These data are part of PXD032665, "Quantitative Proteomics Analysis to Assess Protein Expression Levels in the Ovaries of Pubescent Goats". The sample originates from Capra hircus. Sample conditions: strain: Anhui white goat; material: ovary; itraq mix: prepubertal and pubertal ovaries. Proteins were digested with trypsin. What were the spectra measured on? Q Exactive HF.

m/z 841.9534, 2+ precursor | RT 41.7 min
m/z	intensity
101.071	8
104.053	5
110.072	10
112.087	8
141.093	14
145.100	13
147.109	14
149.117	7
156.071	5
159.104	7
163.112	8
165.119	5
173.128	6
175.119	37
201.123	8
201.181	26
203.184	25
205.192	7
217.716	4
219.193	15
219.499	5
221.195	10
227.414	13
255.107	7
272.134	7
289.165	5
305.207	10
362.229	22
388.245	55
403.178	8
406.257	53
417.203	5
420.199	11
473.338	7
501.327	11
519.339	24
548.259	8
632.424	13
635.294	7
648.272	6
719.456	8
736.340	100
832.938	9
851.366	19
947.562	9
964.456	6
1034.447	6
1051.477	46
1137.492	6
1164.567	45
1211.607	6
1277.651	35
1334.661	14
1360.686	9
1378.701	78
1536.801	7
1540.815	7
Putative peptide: [iTRAQ8plex]-TIISLDTSQMNR - 99%
Precursor error: -3.2 ppm | Explained intensity: 54% | Backbone bonds with an ion: 11 of 11 | Precursor neutral mass: 1681.892 Da | Residues whose order the peaks leave open: none
Fragment ions: 101.071 is immonium Q | 104.053 is immonium M | 112.087 is immonium R-NH3 | 173.128 is int(IS-CO) | 175.119 is y1 | 201.123 is int(IS) | 272.134 is y2-NH3 | 289.165 is y2 | 403.178 is y3-NH3 | 406.257 is b1 | 420.199 is y3 | 501.327 is b2-H2O | 519.339 is b2 | 548.259 is y4 | 632.424 is b3 | 635.294 is y5 | 719.456 is b4 | 736.340 is y6 | 832.938 is precursor-H2O^2 | 851.366 is y7 | 947.562 is b6 | 964.456 is y8 | 1034.447 is y9-NH3 | 1051.477 is y9 | 1164.567 is y10 | 1277.651 is y11